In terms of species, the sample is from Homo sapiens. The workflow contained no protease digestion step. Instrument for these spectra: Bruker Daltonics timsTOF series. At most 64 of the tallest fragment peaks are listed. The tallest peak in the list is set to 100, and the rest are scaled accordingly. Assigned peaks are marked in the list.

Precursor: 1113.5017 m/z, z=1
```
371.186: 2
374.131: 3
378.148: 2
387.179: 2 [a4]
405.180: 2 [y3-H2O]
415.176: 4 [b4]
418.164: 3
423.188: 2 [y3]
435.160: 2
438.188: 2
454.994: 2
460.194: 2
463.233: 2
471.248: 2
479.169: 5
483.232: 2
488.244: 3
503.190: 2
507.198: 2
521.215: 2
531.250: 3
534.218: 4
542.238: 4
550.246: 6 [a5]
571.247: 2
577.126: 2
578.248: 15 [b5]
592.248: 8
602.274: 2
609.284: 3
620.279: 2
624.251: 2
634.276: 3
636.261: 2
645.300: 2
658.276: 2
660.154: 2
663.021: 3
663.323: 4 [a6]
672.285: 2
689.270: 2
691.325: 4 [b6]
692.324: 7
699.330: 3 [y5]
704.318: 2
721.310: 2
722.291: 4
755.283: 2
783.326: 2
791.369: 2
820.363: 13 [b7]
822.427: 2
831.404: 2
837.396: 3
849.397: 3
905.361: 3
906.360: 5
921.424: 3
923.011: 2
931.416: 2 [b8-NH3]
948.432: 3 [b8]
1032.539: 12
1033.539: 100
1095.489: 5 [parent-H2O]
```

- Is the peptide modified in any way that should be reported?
  No.

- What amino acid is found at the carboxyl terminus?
  Phenylalanine, F.

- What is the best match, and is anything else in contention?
  AEVDYLEQF (confidence 99%)

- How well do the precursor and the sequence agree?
  m/z calculated: 1113.5099. Resulting error: -7.3 ppm.